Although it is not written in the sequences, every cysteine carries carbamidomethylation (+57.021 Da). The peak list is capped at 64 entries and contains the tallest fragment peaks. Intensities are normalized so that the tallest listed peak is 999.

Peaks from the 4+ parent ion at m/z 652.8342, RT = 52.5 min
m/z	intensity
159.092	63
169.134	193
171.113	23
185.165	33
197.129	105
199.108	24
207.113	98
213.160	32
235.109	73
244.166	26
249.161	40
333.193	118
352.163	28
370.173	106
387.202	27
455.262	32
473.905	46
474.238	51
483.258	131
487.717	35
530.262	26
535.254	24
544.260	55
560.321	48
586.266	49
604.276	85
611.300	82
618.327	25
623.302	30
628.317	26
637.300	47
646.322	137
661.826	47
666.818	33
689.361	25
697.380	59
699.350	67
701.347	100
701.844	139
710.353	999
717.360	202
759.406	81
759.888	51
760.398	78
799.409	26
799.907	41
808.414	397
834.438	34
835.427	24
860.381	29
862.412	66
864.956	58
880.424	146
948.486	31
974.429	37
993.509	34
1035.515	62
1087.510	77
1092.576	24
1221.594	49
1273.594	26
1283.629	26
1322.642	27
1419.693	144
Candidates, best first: {"FSPGSQIYIPVPTWSNHHNIWK": 0.99}
Error: +2.1 ppm
Bonds covered: 15 of 21
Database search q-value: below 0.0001
Neutral mass: 2607.308 Da
Residues whose order the peaks leave open: F1-S2, P3-Q6, N19-I20, W21-K22
Peak assignments:
159.092 imm W
169.134 internal PV-CO
171.113 internal PT-CO
197.129 internal PV
199.108 internal PT
207.113 a2
235.109 b2
333.193 y2
370.173 internal PGSQ
473.905 y11³⁺
474.238 y11³⁺+i
483.258 internal PGSQI
560.321 y4
586.266 b6-H2O
604.276 b6
611.300 y9²⁺
646.322 internal PGSQIY
661.826 y10²⁺
689.361 a7
697.380 y5
699.350 b7-H2O
701.347 y11-H2O²⁺
701.844 y11-NH3²⁺
710.353 y11²⁺
717.360 b7
759.888 y12²⁺
799.409 y13-H2O²⁺
799.907 y13-NH3²⁺
808.414 y13²⁺
834.438 y6
862.412 b8-H2O
864.956 y14²⁺
880.424 b8
948.486 y7
993.509 b9
1035.515 y8
1221.594 y9
1322.642 y10
1419.693 y11

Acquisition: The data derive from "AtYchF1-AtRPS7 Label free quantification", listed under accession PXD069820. Source organism: Arabidopsis thaliana. Recorded for this sample: material: whole seedlings; time: 11 days old. Cleaved with trypsin. MS instrument: Orbitrap Fusion Lumos | fragmentation: HCD.